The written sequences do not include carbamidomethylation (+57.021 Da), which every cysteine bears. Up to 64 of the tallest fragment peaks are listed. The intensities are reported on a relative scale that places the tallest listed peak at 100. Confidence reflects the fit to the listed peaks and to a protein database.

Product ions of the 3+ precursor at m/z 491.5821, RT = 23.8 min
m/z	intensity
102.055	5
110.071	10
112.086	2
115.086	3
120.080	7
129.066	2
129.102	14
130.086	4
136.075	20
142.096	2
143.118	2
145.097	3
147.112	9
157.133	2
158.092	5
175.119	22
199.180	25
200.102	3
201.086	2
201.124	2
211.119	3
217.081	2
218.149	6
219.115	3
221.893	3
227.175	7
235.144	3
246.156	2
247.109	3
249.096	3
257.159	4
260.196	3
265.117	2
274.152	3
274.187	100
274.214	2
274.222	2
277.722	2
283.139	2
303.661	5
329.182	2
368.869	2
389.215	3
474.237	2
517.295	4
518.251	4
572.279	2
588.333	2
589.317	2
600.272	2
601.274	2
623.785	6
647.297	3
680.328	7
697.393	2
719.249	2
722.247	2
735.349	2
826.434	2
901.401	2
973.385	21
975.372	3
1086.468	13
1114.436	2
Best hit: ILARENEEEDVR
Certainty: 0.99
PTMs: none | Bonds covered: 8 of 11 | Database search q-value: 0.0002 | From protein: Isoform 3 of Pericentriolar material 1 protein (PCM1, Q15154-3) | Taxon: Homo sapiens | Observed mass: 1471.724 Da | Order not shown by the fragments: A3-N6
Fragment matches: 102.055 = immonium E; 112.086 = immonium R-NH3; 158.092 = y1-NH3; 175.119 = y1; 199.180 = a2; 227.175 = b2; 257.159 = y2-NH3; 274.187 = y2; 389.215 = y3; 518.251 = y4; 600.272 = b10++; 623.785 = y10++; 647.297 = y5; 680.328 = y11++; 697.393 = b6; 826.434 = b7

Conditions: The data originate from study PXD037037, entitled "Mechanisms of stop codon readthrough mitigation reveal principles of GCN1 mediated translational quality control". Organisms in this study: Caenorhabditis elegans and Homo sapiens. Proteins were proteolysed with trypsin. Data were collected with HCD fragmentation on Q Exactive HF.